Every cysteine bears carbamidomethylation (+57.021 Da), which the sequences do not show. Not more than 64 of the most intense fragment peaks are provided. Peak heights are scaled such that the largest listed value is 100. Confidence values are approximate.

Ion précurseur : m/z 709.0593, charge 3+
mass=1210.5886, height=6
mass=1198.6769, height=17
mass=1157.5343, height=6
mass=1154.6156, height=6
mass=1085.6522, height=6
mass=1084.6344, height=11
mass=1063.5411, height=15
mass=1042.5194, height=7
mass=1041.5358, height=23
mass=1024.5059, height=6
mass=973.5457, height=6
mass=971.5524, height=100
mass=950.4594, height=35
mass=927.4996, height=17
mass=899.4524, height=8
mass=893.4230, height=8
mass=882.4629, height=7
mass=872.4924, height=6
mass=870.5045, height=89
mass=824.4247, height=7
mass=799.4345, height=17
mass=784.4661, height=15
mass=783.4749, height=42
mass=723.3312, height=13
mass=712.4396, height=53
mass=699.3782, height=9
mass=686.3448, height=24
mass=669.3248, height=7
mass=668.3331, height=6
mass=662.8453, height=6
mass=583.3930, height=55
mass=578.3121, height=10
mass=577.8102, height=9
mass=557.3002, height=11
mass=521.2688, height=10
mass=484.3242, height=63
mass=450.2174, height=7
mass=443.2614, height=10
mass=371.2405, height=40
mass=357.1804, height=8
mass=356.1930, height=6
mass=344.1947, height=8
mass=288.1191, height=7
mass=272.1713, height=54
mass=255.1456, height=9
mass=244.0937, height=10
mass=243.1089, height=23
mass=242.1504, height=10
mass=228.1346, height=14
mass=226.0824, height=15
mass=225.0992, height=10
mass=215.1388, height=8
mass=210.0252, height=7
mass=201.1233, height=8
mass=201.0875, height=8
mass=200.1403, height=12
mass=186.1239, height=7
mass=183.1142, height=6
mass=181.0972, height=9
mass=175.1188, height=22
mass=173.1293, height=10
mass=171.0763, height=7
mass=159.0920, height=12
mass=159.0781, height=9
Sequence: GGKTVNELQNLTSAEVIVPR
Confidence: secure
Other possibilities: none in contention
Mods: none
Chemical formula: C91H157N27O31
Theoretical neutral mass: 2124.1539 Da
Precursor error: +1.0 ppm
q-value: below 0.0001
Taxon: Homo sapiens
Neutral mass: 2124.156 Da
Residues the ladder does not order: G1-T4
Fragment ions: 159.0781 is internal-SA, 173.1293 is internal-TV-CO, 175.1188 is y1, 183.1142 is internal-TV-H2O, 186.1239 is y3++, 200.1403 is internal-NL-CO, 201.0875 is internal-AE, 201.1233 is internal-TV, 215.1388 is internal-LT, 226.0824 is internal-NE-H2O, 228.1346 is internal-NL, 242.1504 is internal-LQ, 243.1089 is internal-QN, 244.0937 is internal-NE, 255.1456 is y2-NH3, 272.1713 is y2, 288.1191 is internal-SAE, 344.1947 is b4, 356.1930 is internal-LQN, 371.2405 is y3, 443.2614 is b5, 484.3242 is y4, 521.2688 is b10++, 557.3002 is b6, 577.8102 is b11++, 578.3121 is b11++ M+1, 583.3930 is y5, 662.8453 is b13-H2O++, 668.3331 is b7-H2O, 669.3248 is b7-NH3, 686.3448 is b7, 712.4396 is y6, 783.4749 is y7, 799.4345 is b8, 870.5045 is y8, 927.4996 is b9, 971.5524 is y9, 1024.5059 is b10-NH3, 1041.5358 is b10, 1084.6344 is y10, 1154.6156 is b11, 1198.6769 is y11

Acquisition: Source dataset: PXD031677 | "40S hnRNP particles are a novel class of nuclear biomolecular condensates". The sample was sourced from Homo sapiens. Proteolysis: trypsin.